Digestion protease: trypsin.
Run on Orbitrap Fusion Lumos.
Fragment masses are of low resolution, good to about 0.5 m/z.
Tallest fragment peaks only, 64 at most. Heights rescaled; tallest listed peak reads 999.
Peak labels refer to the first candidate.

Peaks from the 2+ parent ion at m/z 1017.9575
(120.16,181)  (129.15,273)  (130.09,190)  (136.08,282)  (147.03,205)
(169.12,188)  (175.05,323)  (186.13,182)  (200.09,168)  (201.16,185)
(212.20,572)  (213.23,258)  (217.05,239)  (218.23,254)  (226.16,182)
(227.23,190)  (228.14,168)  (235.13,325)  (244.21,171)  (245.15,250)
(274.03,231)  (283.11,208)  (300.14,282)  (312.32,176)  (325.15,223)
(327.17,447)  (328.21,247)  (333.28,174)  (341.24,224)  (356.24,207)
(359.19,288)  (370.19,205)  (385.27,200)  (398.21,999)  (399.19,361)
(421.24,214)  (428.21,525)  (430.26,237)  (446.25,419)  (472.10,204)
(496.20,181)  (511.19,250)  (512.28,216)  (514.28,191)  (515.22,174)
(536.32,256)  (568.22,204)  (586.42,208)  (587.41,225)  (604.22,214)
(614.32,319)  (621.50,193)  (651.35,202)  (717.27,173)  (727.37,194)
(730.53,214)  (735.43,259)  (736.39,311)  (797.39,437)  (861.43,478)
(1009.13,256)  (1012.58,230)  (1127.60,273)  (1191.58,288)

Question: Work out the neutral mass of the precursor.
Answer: 2033.900 Da, the result of (m/z minus 1.00728) times 2.

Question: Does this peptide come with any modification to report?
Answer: Yep: oxidation on M17.

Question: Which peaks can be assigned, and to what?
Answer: y1 (175.05), a2 (217.05), b2 (245.15), b3-H2O (341.24), b3 (359.19), y3 (421.24), b4-H2O (428.21), b4 (446.25), y4 (536.32), a5 (604.22), b5-H2O (614.32), y5 (651.35), b6-H2O (727.37), y7 (861.43), precursor-H2O²⁺ (1009.13), y11 (1191.58)

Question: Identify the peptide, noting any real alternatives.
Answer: DENSWLVDGGTPIDDVM[+15.9949]R (0.99)